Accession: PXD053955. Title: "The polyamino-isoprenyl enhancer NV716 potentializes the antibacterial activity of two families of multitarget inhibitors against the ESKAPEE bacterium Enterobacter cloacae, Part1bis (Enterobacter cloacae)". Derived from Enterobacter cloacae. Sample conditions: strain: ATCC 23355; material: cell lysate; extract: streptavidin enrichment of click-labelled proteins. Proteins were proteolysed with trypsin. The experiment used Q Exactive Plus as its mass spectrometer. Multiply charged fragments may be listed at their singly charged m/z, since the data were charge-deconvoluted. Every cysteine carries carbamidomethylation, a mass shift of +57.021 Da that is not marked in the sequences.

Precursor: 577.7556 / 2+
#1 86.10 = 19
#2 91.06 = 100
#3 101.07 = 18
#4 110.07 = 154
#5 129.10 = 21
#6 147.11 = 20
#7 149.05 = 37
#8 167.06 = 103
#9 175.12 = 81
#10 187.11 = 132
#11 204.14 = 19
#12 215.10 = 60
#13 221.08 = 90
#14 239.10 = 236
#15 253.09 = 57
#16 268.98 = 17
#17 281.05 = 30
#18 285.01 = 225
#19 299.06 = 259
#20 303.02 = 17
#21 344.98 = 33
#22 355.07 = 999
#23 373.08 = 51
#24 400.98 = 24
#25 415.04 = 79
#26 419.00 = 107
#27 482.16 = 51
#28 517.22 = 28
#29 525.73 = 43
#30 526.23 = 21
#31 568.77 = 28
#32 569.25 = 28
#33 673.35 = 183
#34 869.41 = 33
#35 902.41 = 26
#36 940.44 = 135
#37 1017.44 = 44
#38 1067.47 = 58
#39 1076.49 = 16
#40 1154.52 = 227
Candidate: HDNDPGCAIR (good)
Chemical formula: C45H71N17O17S | Precursor mass error: +2.8 ppm | Bond coverage: 4 of 9 | Stretches of unproven order: N3-D4, P5-I9
Fragment ions:
- y6, 673.35
- Imm-H, 110.07
- y1, 175.12
- b2, 253.09
- b4, 482.16
- y9, 1017.44
- prec-17(2+), 569.25
- y8, 902.41
- Imm-L/I, 86.10